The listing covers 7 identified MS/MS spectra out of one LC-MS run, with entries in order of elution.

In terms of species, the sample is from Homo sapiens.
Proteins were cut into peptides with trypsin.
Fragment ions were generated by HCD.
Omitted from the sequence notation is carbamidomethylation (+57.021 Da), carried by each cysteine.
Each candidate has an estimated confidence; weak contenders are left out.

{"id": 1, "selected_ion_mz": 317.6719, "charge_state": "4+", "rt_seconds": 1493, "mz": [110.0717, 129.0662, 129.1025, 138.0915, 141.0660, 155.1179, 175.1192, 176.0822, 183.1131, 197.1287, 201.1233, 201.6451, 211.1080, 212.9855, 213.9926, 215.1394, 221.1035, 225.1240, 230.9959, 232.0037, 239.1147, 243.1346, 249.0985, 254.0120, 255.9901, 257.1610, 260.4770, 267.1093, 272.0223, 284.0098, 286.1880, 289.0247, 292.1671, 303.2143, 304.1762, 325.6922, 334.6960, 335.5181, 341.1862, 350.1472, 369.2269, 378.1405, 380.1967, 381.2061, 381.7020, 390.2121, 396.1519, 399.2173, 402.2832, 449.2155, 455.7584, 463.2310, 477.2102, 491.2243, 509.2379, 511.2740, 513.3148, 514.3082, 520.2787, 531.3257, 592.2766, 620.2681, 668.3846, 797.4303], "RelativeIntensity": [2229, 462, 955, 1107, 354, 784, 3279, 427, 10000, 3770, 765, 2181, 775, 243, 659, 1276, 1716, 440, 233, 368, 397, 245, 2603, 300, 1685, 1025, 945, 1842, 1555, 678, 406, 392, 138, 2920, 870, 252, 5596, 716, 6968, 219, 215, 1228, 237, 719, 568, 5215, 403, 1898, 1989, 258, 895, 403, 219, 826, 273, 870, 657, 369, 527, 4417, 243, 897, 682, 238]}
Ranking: {"EVELEHEVKR": "secure, 99%"}
Modifications: none | Error: +1.3 ppm | Backbone bonds with an ion: 8 of 9
Interpreted peaks:
175.12 y1
303.21 y2
402.28 y3
201.65 y3++
531.33 y4
668.38 y5
334.70 y5++
797.43 y6
399.22 y6++
455.76 y7++
304.18 y7+++
520.28 y8++
286.19 y2-NH3
513.31 y4-H2O
257.16 y4-H2O++
325.69 y5-H2O++
390.21 y6-H2O++
511.27 y8-H2O++
211.11 b2-H2O
201.12 a2
215.14 int EL-CO
225.12 int EL-H2O
239.11 int EH-CO
243.13 int EL
249.10 int EH-H2O
267.11 int EH
378.14 int EHE-H2O
396.15 int EHE
509.24 int ELEH
110.07 immonium H

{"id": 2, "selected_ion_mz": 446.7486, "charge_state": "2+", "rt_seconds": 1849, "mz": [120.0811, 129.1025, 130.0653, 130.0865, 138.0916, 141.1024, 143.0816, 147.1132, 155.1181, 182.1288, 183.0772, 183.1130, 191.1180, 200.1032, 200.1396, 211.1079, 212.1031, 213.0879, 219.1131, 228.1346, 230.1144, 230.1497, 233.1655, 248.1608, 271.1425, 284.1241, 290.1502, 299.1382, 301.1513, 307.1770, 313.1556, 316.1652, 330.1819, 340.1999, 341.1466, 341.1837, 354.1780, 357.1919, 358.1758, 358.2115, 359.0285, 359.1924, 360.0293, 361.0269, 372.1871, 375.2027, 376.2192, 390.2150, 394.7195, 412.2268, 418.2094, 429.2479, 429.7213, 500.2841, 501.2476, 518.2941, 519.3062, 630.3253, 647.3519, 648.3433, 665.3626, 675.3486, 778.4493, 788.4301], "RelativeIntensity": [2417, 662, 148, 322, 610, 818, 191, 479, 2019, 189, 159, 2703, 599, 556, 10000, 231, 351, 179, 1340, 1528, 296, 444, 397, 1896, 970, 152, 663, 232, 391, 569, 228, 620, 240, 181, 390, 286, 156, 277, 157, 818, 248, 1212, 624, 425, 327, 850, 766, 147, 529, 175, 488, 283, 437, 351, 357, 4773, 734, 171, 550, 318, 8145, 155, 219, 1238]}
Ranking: {"NLFAAQTK": "secure, 99%"}
Modifications: none | Error: +1.4 ppm | Backbone bonds with an ion: 6 of 7
Interpreted peaks:
147.11 y1
248.16 y2
376.22 y3
518.29 y5
665.36 y6
778.45 y7
228.13 b2
375.20 b3
129.10 y1-H2O
130.09 y1-NH3
230.15 y2-H2O
358.21 y3-H2O
359.19 y3-NH3
429.25 y4-H2O
500.28 y5-H2O
647.35 y6-H2O
211.11 b2-NH3
357.19 b3-H2O
358.18 b3-NH3
200.14 a2
143.08 int AA
191.12 int FA-CO
200.10 int AQ
212.10 int QT-H2O
219.11 int FA
230.11 int QT
271.14 int AAQ
290.15 int FAA
301.15 int AQT
372.19 int AAQT
418.21 int FAAQ
120.08 immonium F

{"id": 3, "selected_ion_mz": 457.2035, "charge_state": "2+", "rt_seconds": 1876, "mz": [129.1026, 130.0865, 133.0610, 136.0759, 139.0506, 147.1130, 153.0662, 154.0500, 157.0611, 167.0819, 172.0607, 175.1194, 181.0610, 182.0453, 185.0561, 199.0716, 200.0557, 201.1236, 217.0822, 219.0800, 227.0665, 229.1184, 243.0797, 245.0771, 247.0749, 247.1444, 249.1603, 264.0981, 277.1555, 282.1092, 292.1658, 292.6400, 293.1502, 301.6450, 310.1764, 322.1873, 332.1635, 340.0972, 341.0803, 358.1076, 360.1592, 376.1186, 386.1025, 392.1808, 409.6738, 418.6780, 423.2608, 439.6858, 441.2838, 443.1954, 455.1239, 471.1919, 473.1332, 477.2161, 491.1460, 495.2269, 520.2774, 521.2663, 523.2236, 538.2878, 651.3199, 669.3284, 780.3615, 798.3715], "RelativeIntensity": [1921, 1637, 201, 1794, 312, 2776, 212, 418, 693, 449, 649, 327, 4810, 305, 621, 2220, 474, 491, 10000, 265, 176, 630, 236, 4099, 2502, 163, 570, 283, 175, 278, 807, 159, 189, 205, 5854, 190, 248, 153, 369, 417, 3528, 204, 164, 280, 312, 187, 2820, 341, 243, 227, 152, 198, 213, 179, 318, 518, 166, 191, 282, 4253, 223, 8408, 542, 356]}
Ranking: {"DEMDLYK": "secure, 99%"}
Modifications: none | Error: +2.8 ppm | Backbone bonds with an ion: 6 of 6
Interpreted peaks:
147.11 y1
310.18 y2
423.26 y3
538.29 y4
669.33 y5
798.37 y6
245.08 b2
376.12 b3
491.15 b4
129.10 y1-H2O
130.09 y1-NH3
292.17 y2-H2O
293.15 y2-NH3
520.28 y4-H2O
521.27 y4-NH3
651.32 y5-H2O
780.36 y6-H2O
227.07 b2-H2O
358.11 b3-H2O
473.13 b4-H2O
217.08 a2
201.12 int DL-CO
219.08 int MD-CO
229.12 int DL
247.07 int MD
249.16 int LY-CO
277.16 int LY
360.16 int MDL
392.18 int DLY
523.22 int MDLY
136.08 immonium Y

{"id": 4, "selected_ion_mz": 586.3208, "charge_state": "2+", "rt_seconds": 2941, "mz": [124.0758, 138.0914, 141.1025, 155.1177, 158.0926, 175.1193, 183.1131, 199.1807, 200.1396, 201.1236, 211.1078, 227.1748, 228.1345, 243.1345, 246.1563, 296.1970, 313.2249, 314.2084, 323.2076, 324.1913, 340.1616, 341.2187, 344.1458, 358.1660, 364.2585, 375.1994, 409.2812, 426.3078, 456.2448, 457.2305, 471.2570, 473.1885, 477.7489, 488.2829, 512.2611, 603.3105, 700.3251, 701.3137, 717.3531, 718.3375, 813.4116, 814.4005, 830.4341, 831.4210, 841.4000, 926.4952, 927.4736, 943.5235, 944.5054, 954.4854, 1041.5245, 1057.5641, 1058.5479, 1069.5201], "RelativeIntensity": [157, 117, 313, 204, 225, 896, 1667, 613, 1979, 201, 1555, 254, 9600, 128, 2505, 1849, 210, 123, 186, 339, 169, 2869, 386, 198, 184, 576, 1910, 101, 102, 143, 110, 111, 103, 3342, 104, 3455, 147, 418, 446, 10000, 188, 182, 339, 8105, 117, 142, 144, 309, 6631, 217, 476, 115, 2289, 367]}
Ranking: {"INLLN(+0.98)DLEAR": "secure, 99%"}
Modifications: deamidation on N5 | Error: +2.2 ppm | Backbone bonds with an ion: 9 of 9
Interpreted peaks:
175.12 y1
246.16 y2
375.20 y3
488.28 y4
603.31 y5
718.34 y6
831.42 y7
944.51 y8
1058.55 y9
228.13 b2
341.22 b3
158.09 y1-NH3
471.26 y4-NH3
700.33 y6-H2O
701.31 y6-NH3
813.41 y7-H2O
814.40 y7-NH3
927.47 y8-NH3
1041.52 y9-NH3
211.11 b2-NH3
323.21 b3-H2O
324.19 b3-NH3
200.14 a2
313.22 a3
199.18 int LL-CO
227.17 int LL
243.13 int LE
344.15 int LN(+0.98)D
456.24 int NLLN(+0.98)
457.23 int LLN(+0.98)D
473.19 int N(+0.98)DLE

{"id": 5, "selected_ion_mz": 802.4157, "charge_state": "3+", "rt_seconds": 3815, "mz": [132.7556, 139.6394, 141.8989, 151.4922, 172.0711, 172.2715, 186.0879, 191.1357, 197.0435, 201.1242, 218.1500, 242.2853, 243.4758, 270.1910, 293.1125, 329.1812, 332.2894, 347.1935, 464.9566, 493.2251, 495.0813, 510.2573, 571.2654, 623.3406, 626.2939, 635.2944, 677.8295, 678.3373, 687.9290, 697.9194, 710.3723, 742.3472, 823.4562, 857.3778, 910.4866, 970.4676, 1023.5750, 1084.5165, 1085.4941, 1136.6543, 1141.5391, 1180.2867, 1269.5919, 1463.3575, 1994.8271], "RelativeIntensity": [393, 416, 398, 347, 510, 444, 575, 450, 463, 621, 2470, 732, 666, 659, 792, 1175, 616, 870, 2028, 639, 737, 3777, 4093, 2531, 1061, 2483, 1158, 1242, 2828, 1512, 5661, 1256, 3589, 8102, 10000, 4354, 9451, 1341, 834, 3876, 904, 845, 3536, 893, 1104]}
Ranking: {"LRDQNDDLNGQILSLSLYEAK": "secure, 99%"}
Modifications: none | Error: +0.8 ppm | Backbone bonds with an ion: 15 of 20
Interpreted peaks:
218.15 y2
347.19 y3
510.26 y4
623.34 y5
710.37 y6
823.46 y7
910.49 y8
1023.58 y9
1136.65 y10
270.19 b2
742.35 b6
857.38 b7
970.47 b8
1084.52 b9
1141.54 b10
571.27 b10++
1269.59 b11
635.29 b11++
201.12 y2-NH3
329.18 y3-H2O
493.23 y4-NH3
626.29 b11-H2O++
172.07 int NG
186.09 int GQ
293.11 int YE

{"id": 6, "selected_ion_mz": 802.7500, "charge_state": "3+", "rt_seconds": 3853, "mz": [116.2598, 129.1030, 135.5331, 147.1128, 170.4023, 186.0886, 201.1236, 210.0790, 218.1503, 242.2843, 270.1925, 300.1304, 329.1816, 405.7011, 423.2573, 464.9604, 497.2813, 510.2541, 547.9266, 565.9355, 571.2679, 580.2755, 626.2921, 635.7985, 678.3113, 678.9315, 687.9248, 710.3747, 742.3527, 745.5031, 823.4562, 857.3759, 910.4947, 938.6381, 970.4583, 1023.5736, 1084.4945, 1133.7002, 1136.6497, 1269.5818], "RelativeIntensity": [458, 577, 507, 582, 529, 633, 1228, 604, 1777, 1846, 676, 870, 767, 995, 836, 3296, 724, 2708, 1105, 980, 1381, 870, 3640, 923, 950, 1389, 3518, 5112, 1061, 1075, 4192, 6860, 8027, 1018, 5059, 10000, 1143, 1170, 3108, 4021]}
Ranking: {"LRDQNDDLNGQILSLSLYEAK with an M+1 precursor": "probable, 90%"}
Modifications: none | Backbone bonds with an ion: 14 of 20
Interpreted peaks:
147.11 y1
218.15 y2
510.25 y4
710.37 y6
823.46 y7
910.49 y8
1023.57 y9
1136.65 y10
270.19 b2
742.35 b6
857.38 b7
970.46 b8
1084.49 b9
571.27 b10++
1269.58 b11
129.10 y1-H2O
201.12 y2-NH3
329.18 y3-H2O
626.29 b11-H2O++
186.09 int GQ
300.13 int NGQ

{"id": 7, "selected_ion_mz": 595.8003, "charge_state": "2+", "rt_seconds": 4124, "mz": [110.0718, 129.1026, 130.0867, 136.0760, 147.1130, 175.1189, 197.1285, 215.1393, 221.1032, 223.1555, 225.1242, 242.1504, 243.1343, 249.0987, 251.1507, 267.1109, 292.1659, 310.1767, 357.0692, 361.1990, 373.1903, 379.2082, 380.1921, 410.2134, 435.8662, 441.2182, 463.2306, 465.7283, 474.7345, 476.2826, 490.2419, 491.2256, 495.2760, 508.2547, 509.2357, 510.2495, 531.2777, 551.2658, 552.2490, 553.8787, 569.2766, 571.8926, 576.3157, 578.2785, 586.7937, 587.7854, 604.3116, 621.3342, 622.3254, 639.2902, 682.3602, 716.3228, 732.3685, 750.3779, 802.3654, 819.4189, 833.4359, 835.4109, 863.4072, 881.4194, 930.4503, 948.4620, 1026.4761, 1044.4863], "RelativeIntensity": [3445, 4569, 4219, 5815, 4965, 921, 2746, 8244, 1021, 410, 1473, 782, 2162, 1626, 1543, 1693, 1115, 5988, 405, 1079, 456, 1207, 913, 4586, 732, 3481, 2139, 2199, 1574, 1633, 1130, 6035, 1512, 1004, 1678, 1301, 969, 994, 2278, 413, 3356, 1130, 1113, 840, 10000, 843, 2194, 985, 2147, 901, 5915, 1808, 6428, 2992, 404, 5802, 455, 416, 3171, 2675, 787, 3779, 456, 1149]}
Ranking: {"ELEHLQMYK": "secure, 99%"}
Modifications: none | Error: +5.0 ppm | Backbone bonds with an ion: 8 of 8
Interpreted peaks:
147.11 y1
310.18 y2
441.22 y3
569.28 y4
682.36 y5
819.42 y6
410.21 y6++
948.46 y7
474.73 y7++
531.28 y8++
243.13 b2
509.24 b4
622.33 b5
750.38 b6
881.42 b7
1044.49 b8
129.10 y1-H2O
130.09 y1-NH3
292.17 y2-H2O
551.27 y4-H2O
552.25 y4-NH3
930.45 y7-H2O
465.73 y7-H2O++
225.12 b2-H2O
491.23 b4-H2O
604.31 b5-H2O
732.37 b6-H2O
863.41 b7-H2O
1026.48 b8-H2O
215.14 a2
586.79 precursor-H2O++
223.16 int HL-CO
242.15 int LQ
249.10 int EH-H2O
251.15 int HL
267.11 int EH
373.19 int LQM
379.21 int HLQ
380.19 int LEH
508.25 int EHLQ
510.25 int HLQM
110.07 immonium H
136.08 immonium Y